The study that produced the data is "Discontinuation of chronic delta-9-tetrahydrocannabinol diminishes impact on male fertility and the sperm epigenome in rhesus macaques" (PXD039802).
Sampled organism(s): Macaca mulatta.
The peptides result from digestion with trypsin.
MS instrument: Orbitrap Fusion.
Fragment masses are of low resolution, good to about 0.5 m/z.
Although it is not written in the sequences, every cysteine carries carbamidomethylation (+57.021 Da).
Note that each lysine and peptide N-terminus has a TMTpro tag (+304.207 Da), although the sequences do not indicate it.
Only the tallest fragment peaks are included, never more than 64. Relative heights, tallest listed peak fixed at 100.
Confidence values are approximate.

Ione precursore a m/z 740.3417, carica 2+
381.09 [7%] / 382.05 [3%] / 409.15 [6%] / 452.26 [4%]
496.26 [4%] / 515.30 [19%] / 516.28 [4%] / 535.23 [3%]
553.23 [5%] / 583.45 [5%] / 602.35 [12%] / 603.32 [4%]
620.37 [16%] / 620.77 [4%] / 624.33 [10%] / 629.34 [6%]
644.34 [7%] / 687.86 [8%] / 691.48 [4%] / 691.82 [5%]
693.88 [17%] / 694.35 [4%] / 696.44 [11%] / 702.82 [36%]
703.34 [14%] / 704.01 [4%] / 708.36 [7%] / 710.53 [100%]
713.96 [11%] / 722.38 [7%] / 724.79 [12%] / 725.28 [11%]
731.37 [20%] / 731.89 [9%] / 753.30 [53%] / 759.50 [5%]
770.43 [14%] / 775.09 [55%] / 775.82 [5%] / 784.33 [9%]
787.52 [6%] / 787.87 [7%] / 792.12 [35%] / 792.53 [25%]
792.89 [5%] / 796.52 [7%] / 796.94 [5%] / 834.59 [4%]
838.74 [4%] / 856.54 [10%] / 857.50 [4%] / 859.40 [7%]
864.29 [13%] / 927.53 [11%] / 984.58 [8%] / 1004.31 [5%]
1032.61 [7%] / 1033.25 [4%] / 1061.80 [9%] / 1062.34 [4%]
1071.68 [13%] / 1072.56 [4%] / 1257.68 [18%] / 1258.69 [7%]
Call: FMLCAGSWM[+15.9949]G
Estimated confidence: fairly confident, 90%
PTMs: oxidation on M9
Calculated monoisotopic mass: 1478.6681 Da
Explained intensity: 20%
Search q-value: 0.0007
Peptide ends: one end was not made by the enzyme
Residues the ladder does not order: M9-G10
Assigned peaks: y3 (409.15) | b1 (452.26) | y4 (496.26) | y5-H2O (535.23) | y5 (553.23) | b2 (583.45) | y6 (624.33) | b3 (696.44) | parent-H2O 2+ (731.37) | y7 (784.33) | b4 (856.54) | b4 M+1 (857.50) | b5 (927.53) | b6 (984.58) | b7 (1071.68) | b7 M+1 (1072.56) | b8 (1257.68) | b8 M+1 (1258.69)